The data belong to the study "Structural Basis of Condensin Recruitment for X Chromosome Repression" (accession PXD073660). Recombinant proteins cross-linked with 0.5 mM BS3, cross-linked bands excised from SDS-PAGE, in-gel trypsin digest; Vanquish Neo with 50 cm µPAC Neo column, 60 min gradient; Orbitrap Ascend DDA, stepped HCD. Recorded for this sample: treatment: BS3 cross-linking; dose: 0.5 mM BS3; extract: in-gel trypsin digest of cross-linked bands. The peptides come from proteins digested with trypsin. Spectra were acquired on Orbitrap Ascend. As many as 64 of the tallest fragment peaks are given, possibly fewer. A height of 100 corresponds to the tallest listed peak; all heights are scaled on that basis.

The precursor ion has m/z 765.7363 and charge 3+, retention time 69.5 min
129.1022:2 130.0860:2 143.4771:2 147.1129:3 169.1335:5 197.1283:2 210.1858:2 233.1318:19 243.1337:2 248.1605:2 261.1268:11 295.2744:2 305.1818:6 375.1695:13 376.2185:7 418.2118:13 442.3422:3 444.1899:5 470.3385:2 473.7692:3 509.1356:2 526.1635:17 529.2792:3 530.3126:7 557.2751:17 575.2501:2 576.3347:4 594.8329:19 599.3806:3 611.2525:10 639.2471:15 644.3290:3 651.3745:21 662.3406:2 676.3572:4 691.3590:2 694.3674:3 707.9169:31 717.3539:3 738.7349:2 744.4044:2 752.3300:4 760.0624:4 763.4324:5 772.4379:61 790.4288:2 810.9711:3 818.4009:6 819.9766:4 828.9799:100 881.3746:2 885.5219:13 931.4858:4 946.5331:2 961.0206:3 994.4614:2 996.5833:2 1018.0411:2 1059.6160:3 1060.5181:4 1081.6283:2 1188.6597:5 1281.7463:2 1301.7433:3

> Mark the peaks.
y1-H2O (129.1022), y1-NH3 (130.0860), y1 (147.1129), b2-CH4SO (197.1283), a2 (233.1318), int. LE (243.1337), y2 (248.1605), b2 (261.1268), y3 (305.1818), b3 (375.1695), y4 (376.2185), y9^2+ (473.7692), b4-NH3 (509.1356), b4 (526.1635), y10^2+ (530.3126), b5-CH4SO (575.2501), y6 (576.3347), y11^2+ (594.8329), a5 (611.2525), b5 (639.2471), y12^2+ (651.3745), y7 (691.3590), y13^2+ (707.9169), prec-CH4SO^3+ (744.4044), b6 (752.3300), prec-NH3^3+ (760.0624), y14-H2O^2+ (763.4324), y14^2+ (772.4379), y8 (790.4288), y15-H2O^2+ (819.9766), y15^2+ (828.9799), b7 (881.3746), y16^2+ (885.5219), y9 (946.5331), y17^2+ (961.0206), b8 (994.4614), y18^2+ (1018.0411), y10 (1059.6160), y11 (1188.6597), y12 (1301.7433)

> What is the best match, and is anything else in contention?
M[+15.9949]INC[+47.9847]LLELLELRVDTVAGTK
Match probability: 90%

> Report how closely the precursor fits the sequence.
The error is +0.4 ppm, given a calculated m/z of 765.7360.